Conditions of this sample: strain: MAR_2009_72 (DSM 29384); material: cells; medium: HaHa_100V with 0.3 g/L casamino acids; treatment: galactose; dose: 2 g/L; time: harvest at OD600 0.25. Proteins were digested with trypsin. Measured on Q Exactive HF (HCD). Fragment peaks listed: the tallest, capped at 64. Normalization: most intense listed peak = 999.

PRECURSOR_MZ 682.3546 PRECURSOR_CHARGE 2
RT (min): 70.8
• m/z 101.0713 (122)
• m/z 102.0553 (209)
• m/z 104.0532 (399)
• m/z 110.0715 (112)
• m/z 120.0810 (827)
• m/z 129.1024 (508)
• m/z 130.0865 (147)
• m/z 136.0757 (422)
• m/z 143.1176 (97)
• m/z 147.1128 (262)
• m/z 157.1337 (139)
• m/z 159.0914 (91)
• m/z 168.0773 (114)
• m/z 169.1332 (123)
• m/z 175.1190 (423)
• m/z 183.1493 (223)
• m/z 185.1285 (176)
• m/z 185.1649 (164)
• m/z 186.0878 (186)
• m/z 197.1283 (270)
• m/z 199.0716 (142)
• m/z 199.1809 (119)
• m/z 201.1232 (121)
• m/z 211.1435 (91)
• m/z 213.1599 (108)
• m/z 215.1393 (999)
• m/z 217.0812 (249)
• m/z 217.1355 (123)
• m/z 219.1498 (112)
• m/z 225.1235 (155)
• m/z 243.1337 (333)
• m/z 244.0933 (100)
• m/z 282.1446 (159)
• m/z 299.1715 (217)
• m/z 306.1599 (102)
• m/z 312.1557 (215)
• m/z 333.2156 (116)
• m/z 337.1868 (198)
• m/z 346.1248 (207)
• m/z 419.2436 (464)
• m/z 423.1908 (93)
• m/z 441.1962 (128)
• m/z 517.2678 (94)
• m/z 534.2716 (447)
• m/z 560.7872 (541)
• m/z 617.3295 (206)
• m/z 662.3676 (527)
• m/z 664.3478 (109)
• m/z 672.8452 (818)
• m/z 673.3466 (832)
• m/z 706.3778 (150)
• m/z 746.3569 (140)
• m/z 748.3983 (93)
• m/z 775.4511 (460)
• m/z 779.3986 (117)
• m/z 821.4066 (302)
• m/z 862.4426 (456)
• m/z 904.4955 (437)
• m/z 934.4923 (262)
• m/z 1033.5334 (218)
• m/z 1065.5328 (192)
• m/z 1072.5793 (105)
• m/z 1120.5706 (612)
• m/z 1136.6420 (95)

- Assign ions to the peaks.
  y1+ (147.11); y3+ (333.22); y6+ (706.38); y7+ (821.41); y8+ (934.49); y9+ (1065.53); b2+ (186.09); b3+ (299.17); y1-H2O+ (129.10); y1-NH3+ (130.09); b2-H2O+ (168.08); b3-NH3+ (282.14); a1+ (101.07); precursor-H2O++ (673.35); imm E (102.06); imm M (104.05)

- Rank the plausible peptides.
  QGIMLDLMESVK [99%]

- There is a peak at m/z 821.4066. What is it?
  m/z 821.4066 is labelled y7+, which refers to the last 7 residues (DLMESVK), charge 1+.